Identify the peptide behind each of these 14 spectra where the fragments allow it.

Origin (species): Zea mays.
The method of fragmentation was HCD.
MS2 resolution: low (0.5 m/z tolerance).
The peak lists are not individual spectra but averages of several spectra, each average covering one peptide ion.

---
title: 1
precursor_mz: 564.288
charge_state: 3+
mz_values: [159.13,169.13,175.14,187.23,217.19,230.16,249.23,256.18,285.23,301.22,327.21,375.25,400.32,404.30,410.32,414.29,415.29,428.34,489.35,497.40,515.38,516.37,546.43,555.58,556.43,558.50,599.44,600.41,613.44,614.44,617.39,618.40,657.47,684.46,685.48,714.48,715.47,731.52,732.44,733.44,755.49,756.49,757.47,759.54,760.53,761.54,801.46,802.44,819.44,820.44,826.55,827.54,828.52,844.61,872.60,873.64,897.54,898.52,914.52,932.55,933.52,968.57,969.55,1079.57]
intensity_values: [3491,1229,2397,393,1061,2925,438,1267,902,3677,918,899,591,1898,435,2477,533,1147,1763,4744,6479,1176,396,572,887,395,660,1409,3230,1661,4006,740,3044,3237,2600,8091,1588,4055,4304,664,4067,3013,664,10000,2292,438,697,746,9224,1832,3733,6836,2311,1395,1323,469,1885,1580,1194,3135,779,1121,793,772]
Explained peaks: y1 at 175.14, y3 at 375.25, a4 at 400.32, b4 at 428.34, y4 at 489.35, b5-H2O at 497.40, b5 at 515.38, b5 13C at 516.37, p-H2O+++ at 558.50, y5-H2O at 599.44, y5-NH3 at 600.41, y5 at 617.39, y5 13C at 618.40, y6 at 732.44, y6 13C at 733.44, y7-H2O at 801.46, y7-NH3 at 802.44, y7 at 819.44, y7 13C at 820.44, b8 at 872.60, b8 13C at 873.64, y8-H2O at 914.52, y8 at 932.55, y8 13C at 933.52, y9 at 1079.57
Likeliest peptide: RSALSPFLSDQNAER
Assignment confidence: firm
Next best: -
Elemental formula: C71H115N23O25
Calculated mass: 1689.8434 Da
Backbone bonds with an ion: 10 of 14

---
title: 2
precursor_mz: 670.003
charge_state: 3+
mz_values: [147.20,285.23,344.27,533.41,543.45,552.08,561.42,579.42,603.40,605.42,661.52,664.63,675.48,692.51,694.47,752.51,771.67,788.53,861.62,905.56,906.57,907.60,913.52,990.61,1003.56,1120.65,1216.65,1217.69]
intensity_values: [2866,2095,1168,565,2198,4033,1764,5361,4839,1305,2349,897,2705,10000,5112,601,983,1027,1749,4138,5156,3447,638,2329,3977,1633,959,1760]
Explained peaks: y1 at 147.20, b9++ at 552.08, y5 at 579.42, b5 at 603.40, y6-NH3 at 675.48, y6 at 692.51, y12-H2O++ at 694.47, y8 at 906.57, y8 13C at 907.60, b8 at 1003.56, y10 at 1120.65, b10 at 1217.69
Likeliest peptide: TNLHHVWDVN(+0.98)VIETAMK
Assignment confidence: firm
Next best: -
Elemental formula: C89H138N24O27S
Calculated mass: 2006.9884 Da
Backbone bonds with an ion: 8 of 16

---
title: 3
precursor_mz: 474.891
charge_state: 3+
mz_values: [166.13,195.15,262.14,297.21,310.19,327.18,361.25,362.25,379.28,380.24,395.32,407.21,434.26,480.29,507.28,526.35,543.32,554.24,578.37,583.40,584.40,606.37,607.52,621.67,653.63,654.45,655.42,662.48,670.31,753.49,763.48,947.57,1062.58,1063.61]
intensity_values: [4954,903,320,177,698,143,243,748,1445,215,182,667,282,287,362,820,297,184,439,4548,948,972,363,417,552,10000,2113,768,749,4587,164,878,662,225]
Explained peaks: y3-NH3 at 362.25, y3 at 379.28, y3 13C at 380.24, y4 at 526.35, y5 at 583.40, y5 13C at 584.40, y6 at 654.45, y6 13C at 655.42, y12++ at 662.48, b6 at 670.31, y7 at 753.49, y9 at 947.57, y10 at 1062.58, y10 13C at 1063.61
Likeliest peptide: VM(+15.99)NN(+0.98)GHVAGFFGR
Assignment confidence: good
Next best: VM(+15.99)N(+0.98)NGHVAGFFGR - speculative
The peaks do not settle the modification site.
Elemental formula: C62H91N19O18S
Calculated mass: 1421.6510 Da
Backbone bonds with an ion: 8 of 12

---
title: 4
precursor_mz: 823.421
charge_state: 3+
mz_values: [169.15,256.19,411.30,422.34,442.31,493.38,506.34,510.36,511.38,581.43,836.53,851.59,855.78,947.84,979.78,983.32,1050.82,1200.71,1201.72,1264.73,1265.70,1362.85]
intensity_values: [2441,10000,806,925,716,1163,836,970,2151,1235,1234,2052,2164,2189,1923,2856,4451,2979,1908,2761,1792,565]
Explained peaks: b3 at 256.19, b5-H2O at 422.34, b6-H2O at 493.38, y13+++ at 506.34, b6 at 511.38, y7 at 851.59, y18++ at 979.78, y20++ at 1050.82, y11 at 1264.73, y11 13C at 1265.70
Likeliest peptide: SPAIAALAGSLDHPSQTPALEFM(+15.99)K
Assignment confidence: tentative
Next best: -

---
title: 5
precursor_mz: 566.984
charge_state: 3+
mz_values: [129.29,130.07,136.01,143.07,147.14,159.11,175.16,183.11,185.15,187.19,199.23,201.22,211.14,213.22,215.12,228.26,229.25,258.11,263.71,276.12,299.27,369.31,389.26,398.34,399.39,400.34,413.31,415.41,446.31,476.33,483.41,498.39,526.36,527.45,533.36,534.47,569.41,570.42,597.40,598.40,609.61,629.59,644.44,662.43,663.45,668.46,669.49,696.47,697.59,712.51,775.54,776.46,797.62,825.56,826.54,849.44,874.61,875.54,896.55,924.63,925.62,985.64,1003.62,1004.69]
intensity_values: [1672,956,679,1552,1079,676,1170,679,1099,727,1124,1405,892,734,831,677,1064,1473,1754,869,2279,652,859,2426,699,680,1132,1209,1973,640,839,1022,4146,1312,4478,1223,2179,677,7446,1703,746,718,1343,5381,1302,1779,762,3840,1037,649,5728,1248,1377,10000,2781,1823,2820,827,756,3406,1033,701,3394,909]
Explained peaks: y1 at 147.14, b4++ at 263.71, y2 at 276.12, b5++ at 299.27, y3 at 389.26, b3 at 398.34, b3 13C at 399.39, b7++ at 413.31, y4 at 446.31, a4 at 498.39, b4 at 526.36, b4 13C at 527.45, y5 at 533.36, y5 13C at 534.47, a5 at 569.41, b5 at 597.40, b5 13C at 598.40, y6-H2O at 644.44, y6 at 662.43, y6 13C at 663.45, a6 at 668.46, b6 at 696.47, b6 13C at 697.59, b13++ at 712.51, y7 at 775.54, y7 13C at 776.46, b7 at 825.56, b7 13C at 826.54, y8 at 874.61, y8 13C at 875.54, b8 at 924.63, b8 13C at 925.62, y9-H2O at 985.64, y9 at 1003.62, y9 13C at 1004.69
Likeliest peptide: RIQQAVEVLESGLEK
Assignment confidence: firm
Next best: -
Elemental formula: C73H127N21O25
Calculated mass: 1697.9312 Da
Backbone bonds with an ion: 12 of 14

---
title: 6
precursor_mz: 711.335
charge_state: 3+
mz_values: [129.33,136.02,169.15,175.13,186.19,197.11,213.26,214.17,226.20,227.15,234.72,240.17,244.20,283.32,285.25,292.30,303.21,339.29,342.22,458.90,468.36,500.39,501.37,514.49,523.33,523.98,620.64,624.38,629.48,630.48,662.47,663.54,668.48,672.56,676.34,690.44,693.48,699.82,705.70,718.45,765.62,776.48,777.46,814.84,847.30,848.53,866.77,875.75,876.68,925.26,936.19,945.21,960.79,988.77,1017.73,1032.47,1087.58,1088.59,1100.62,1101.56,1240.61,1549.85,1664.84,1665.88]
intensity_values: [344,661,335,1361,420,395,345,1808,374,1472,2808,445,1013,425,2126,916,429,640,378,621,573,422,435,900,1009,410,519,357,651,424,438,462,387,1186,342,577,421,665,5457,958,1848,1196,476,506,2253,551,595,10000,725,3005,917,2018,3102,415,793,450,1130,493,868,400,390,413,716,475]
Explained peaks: immonium Y at 136.02, y1 at 175.13, b2-H2O at 226.20, b2-NH3 at 227.15, y3++ at 234.72, b2 at 244.20, y4++ at 292.30, b5++ at 303.21, y7++ at 458.90, y3 at 468.36, y8-H2O++ at 514.49, y8++ at 523.33, y10++ at 629.48, b6 at 662.47, p-H2O+++ at 705.70, b7 at 776.48, b7 13C at 777.46, y14++ at 814.84, b8 at 875.75, b8 13C at 876.68, y16-H2O++ at 936.19, y16++ at 945.21, b10 at 1087.58, b10 13C at 1088.59, y10-NH3 at 1240.61, b14 at 1549.85, b15 at 1664.84, b15 13C at 1665.88
Likeliest peptide: SRPYTGNVPDEFADDHRR
Assignment confidence: firm
Next best: -
Elemental formula: C90H134N30O31
Calculated mass: 2130.9831 Da
Backbone bonds with an ion: 11 of 17

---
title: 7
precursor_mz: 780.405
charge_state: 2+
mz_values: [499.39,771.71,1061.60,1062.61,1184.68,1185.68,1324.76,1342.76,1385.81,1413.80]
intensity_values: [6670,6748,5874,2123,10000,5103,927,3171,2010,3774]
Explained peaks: b4 at 499.39, p-H2O++ at 771.71, y11 at 1061.60, y11 13C at 1062.61, b11 at 1184.68, b11 13C at 1185.68, b13-H2O at 1324.76, b13 at 1342.76, a14 at 1385.81, b14 at 1413.80
Likeliest peptide: TLQRPPSTSTDASAK
Assignment confidence: good
Next best: -
Elemental formula: C64H110N20O25
Calculated mass: 1558.7951 Da
Backbone bonds with an ion: 4 of 14

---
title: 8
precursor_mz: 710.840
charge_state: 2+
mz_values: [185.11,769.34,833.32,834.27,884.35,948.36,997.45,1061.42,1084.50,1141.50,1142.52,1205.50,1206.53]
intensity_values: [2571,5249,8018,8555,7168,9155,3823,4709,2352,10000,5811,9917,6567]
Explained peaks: y7 at 833.32, y8 at 948.36, y9 at 1061.42, y11 at 1205.50, y11 13C at 1206.53
Likeliest peptide: SQGSIDTAM(+15.99)IEPR
Assignment confidence: good
Next best: -
Elemental formula: C57H97N17O23S
Calculated mass: 1419.6664 Da
Backbone bonds with an ion: 4 of 12

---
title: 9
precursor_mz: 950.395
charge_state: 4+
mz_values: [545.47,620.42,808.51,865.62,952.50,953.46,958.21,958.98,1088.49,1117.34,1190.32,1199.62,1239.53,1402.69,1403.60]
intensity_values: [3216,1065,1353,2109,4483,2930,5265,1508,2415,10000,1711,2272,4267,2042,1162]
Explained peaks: y10++ at 545.47, y5 at 620.42, y7 at 808.51, y9 at 952.50, y9 13C at 953.46, y18++ at 958.21, y21++ at 1117.34, y22-H2O++ at 1190.32, b11 at 1239.53, b12 at 1402.69, b12 13C at 1403.60
Likeliest peptide: TPSYDQESTDDYYGN(+0.98)FNSSHDTLAHGSSTTAWDK
Assignment confidence: speculative
Next best: TPSYDQESTDDYYGNFN(+0.98)SSHDTLAHGSSTTAWDK - speculative; TPSYDQ(+0.98)ESTDDYYGNFNSSHDTLAHGSSTTAWDK - speculative
The peaks do not settle the modification site.

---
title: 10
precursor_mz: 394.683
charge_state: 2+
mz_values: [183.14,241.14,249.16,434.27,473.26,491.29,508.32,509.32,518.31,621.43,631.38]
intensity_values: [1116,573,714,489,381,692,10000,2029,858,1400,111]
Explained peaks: b2-H3PO4 at 183.14, y4-NH3 at 434.27, y5 at 508.32, y5 13C at 509.32, y6 at 621.43
Likeliest peptide: S(+79.97)LGAVYV
Assignment confidence: firm
Next best: -
Elemental formula: C33H54N7O13P
Calculated mass: 787.3517 Da
Backbone bonds with an ion: 2 of 6

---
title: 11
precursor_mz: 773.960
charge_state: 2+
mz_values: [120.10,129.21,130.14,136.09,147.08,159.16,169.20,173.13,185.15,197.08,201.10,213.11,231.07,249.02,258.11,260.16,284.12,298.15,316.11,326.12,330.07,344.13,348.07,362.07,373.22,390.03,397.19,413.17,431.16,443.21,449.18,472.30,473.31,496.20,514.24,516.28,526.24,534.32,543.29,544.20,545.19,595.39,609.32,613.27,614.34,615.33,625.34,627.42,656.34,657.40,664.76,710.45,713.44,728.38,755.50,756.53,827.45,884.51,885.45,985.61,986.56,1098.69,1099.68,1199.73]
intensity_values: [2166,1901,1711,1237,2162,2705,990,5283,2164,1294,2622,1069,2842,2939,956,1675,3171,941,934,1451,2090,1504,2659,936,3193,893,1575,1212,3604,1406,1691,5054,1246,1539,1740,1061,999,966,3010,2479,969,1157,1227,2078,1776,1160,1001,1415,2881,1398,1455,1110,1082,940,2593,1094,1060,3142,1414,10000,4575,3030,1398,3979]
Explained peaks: y1 at 147.08, a2 at 173.13, b2 at 201.10, y2 at 260.16, b3-H2O at 330.07, b3 at 348.07, y3 at 373.22, b4-H2O at 431.16, b4 at 449.18, y4 at 472.30, y4 13C at 473.31, a5 at 534.32, y5 at 543.29, y6 at 656.34, y6 13C at 657.40, y7 at 755.50, y7 13C at 756.53, y8 at 884.51, y8 13C at 885.45, y9 at 985.61, y9 13C at 986.56, y10 at 1098.69, y10 13C at 1099.68, y11 at 1199.73
Likeliest peptide: SLM(+15.99)TLTEVLAVLLK
Assignment confidence: firm
Next best: -
Elemental formula: C70H127N15O21S
Calculated mass: 1545.9052 Da
Backbone bonds with an ion: 12 of 13

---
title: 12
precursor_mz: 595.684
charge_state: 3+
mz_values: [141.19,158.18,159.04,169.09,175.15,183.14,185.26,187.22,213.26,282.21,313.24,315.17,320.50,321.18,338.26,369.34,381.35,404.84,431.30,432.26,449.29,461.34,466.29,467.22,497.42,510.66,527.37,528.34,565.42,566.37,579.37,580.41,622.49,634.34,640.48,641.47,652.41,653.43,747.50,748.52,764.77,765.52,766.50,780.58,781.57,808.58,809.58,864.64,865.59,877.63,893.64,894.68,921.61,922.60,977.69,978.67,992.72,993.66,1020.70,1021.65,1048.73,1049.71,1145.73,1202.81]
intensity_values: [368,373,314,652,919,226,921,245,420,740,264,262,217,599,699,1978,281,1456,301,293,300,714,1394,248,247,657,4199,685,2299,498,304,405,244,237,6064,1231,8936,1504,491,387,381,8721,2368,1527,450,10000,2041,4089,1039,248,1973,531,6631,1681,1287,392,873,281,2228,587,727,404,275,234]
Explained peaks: y1-NH3 at 158.18, y1 at 175.15, a3 at 313.24, y2 at 338.26, b7++ at 369.34, b8++ at 404.84, y3-NH3 at 449.29, b9++ at 461.34, y3 at 466.29, y3 13C at 467.22, b5 at 527.37, b5 13C at 528.34, y4 at 565.42, y4 13C at 566.37, b6-H2O at 622.49, y5-H2O at 634.34, b6 at 640.48, b6 13C at 641.47, y5 at 652.41, y5 13C at 653.43, y6-H2O at 747.50, y6 at 765.52, y6 13C at 766.50, a8 at 780.58, b8 at 808.58, b8 13C at 809.58, y7 at 864.64, y7 13C at 865.59, a9 at 893.64, b9 at 921.61, b9 13C at 922.60, y8 at 977.69, y8 13C at 978.67, a10 at 992.72, b10 at 1020.70, b10 13C at 1021.65, y9 at 1048.73, y9 13C at 1049.71, y10 at 1145.73, b12-H2O at 1202.81
Likeliest peptide: RLAADLPALVLSVQYR
Assignment confidence: firm
Next best: -
Elemental formula: C81H137N23O22
Calculated mass: 1784.0309 Da
Backbone bonds with an ion: 11 of 15

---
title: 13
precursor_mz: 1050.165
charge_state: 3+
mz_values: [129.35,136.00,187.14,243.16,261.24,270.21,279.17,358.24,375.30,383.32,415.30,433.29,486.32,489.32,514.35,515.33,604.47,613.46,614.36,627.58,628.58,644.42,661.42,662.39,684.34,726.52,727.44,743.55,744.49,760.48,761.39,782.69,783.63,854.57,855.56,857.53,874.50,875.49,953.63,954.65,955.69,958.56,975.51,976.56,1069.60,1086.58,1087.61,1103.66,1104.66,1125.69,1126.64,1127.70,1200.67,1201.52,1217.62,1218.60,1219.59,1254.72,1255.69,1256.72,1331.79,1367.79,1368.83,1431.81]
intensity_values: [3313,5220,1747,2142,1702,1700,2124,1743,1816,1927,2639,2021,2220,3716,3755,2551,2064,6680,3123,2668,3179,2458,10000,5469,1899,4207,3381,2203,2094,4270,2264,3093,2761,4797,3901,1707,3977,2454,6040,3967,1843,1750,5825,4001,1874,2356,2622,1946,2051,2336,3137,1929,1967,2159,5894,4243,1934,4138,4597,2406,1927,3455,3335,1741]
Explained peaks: immonium Y at 136.00, y2-H2O at 243.16, y2 at 261.24, y3-NH3 at 358.24, y3 at 375.30, a4 at 486.32, y4 at 489.32, b4 at 514.35, y5 at 604.47, b5 at 613.46, b5 13C at 614.36, y6-NH3 at 644.42, y6 at 661.42, y6 13C at 662.39, b12++ at 684.34, b6 at 726.52, y14-H2O++ or y7-NH3 at 743.55, y7 at 760.48, y7 13C at 761.39, b7 at 854.57, y8-NH3 at 857.53, y8 at 874.50, y8 13C at 875.49, b8 at 953.63, b8 13C at 954.65, y9-NH3 at 958.56, y9 at 975.51, y9 13C at 976.56, y10-NH3 at 1086.58, b19++ at 1087.61, y10 at 1103.66, b10 at 1125.69, y11-H2O at 1200.67, y11-NH3 at 1201.52, y11 at 1218.60, y11 13C at 1219.59, b11 at 1254.72, y12 at 1331.79, b12 at 1367.79, b12 13C at 1368.83
Likeliest peptide: VNYHVLQVGDEIYDATLN(+0.98)QTNVGDNNNK
Assignment confidence: tentative
Next best: VNYHVLQVGDEIYDATLNQ(+0.98)TNVGDNNNK - speculative; VNYHVLQVGDEIYDATLNQTN(+0.98)VGDNNNK - speculative; VNYHVLQ(+0.98)VGDEIYDATLNQTNVGDNNNK - speculative
The peaks do not settle the modification site.

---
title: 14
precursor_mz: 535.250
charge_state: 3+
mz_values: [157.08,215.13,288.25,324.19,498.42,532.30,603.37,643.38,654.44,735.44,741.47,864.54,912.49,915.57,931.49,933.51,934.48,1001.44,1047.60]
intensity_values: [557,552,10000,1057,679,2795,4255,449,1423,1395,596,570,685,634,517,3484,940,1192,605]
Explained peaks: y1-H2O at 157.08, y2 at 288.25, y4 at 532.30, y5 at 603.37, a6 at 643.38, b9-H2O at 912.49, y9-H2O at 915.57, y9 at 933.51, y9 13C at 934.48, b10 at 1001.44
Likeliest peptide: TDGFHISDGAAEDIR
Assignment confidence: good
Next best: -
Elemental formula: C67H102N20O26
Calculated mass: 1602.7274 Da
Backbone bonds with an ion: 4 of 14